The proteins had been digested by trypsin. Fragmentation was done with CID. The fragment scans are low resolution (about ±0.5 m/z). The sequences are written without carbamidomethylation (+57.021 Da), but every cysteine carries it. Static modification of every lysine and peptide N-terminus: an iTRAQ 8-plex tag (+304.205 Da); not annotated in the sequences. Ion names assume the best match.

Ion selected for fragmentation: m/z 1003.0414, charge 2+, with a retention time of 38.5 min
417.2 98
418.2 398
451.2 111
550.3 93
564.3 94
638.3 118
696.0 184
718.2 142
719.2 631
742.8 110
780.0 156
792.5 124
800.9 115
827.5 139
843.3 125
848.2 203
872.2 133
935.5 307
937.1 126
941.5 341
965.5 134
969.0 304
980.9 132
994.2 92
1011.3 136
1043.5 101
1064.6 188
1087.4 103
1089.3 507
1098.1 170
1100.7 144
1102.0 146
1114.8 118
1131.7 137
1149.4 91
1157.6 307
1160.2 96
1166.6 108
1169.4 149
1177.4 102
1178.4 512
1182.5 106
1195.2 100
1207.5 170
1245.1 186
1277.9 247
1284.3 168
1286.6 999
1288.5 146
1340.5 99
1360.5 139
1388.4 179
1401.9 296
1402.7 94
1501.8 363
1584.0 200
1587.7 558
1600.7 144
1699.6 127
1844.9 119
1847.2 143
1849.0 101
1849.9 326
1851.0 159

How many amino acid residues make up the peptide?
Residues: 14.

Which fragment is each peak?
418.2 b1 | 719.2 b3 | 827.5 y7 | 848.2 b4 | 935.5 b5 | 941.5 y8 | 994.2 p-H2O++ | 1064.6 b6 | 1157.6 y10 | 1178.4 b7 | 1286.6 y11 | 1388.4 b9 | 1501.8 b10 | 1587.7 y13 | 1600.7 b11

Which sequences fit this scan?
LWDESENPLIVVMR
Conf.: secure
Competing matches: none